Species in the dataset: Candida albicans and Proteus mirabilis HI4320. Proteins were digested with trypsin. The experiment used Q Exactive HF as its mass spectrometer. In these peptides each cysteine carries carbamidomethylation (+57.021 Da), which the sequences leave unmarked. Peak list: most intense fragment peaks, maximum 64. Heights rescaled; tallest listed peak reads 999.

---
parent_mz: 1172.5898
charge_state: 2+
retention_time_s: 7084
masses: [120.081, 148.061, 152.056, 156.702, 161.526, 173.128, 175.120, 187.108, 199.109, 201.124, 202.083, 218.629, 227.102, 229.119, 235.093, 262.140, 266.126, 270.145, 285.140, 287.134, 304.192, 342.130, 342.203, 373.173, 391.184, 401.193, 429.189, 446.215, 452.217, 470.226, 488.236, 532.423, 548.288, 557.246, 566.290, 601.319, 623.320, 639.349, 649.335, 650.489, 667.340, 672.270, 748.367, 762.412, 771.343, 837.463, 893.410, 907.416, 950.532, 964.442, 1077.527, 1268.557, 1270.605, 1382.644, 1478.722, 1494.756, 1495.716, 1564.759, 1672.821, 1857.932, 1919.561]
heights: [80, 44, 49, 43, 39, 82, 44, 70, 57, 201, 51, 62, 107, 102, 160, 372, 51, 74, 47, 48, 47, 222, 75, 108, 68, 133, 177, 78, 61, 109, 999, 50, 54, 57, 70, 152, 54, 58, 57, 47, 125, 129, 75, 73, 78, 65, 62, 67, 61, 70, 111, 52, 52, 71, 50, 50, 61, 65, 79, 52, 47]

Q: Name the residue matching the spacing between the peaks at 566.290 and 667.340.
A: The step is 101.050; threonine (T) has residue mass 101.048 and matches it.

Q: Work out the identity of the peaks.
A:
262.140: y2 +DK
391.184: y3 +E
488.236: y4 +P
601.319: y5 +L
1564.759: y14
229.119: b2 +DI
342.203: b3 +L
566.290: b5 +SH
667.340: b6 +T
950.532: b9 +IGI
1672.821: b15
373.173: y3-H2O
470.226: y4-H2O
548.288: b5-H2O
649.335: b6-H2O
762.412: b7-H2O
201.124: a2
639.349: a6
199.109: int(PE-CO)
227.102: int(PE)
342.130: int(PED)

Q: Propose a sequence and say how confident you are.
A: DILSHTIGINHNDELALPEDK (99%)

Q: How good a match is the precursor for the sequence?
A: Theoretical m/z 1172.5926; mass error -2.4 ppm.